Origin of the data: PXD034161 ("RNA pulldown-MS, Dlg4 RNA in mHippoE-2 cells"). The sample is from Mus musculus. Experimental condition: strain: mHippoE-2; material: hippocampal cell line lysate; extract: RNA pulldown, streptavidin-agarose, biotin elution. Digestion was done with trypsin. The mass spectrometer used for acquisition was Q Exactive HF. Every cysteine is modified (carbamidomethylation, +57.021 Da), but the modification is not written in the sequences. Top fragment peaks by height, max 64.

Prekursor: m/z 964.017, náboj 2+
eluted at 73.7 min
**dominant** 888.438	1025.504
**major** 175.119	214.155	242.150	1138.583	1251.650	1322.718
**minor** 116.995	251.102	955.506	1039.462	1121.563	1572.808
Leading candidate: QLLSYALIHPATSLEDR
Reliability: very high
Not ruled out: none
Mods: none
Calculated monoisotopic mass: 1926.0211 Da
Matched intensity: 94%
Bonds covered: 8 of 16
Fragment ions:
y1 175.119
a2 214.155
b2 242.150
int(SY) 251.102
y8 888.438
prec-NH3²⁺ 955.506
y9 1025.504
y10-NH3 1121.563
y10 1138.583
y11 1251.650
y12 1322.718
y14 1572.808